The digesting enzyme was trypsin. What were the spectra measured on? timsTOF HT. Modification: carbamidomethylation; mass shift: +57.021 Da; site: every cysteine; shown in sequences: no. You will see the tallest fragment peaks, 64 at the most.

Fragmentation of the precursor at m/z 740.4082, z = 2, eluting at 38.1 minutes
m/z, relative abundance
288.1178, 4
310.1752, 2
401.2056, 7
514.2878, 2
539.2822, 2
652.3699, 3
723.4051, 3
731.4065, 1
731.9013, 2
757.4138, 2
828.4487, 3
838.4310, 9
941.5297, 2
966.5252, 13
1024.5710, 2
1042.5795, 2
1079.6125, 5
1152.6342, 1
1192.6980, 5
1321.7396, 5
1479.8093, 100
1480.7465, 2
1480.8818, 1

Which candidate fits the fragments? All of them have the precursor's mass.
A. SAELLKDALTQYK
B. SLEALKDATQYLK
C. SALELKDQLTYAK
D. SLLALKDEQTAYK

(A)
Count the b and y ions that match: 16 for A, 9 for B, 8 for C and 1 for D.

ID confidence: 99%
Marked peaks: 310.1752 = y2, 539.2822 = y4, 652.3699 = y5, 723.4051 = y6, 838.4310 = y7, 966.5252 = y8, 1079.6125 = y9, 1192.6980 = y10, 1321.7396 = y11, 288.1178 = b3, 401.2056 = b4, 514.2878 = b5, 757.4138 = b7, 828.4487 = b8, 941.5297 = b9, 1042.5795 = b10, 1024.5710 = b10-H2O, 1152.6342 = b11-H2O, 731.4065 = parent-H2O^2, 731.9013 = parent-NH3^2, 1479.8093 = parent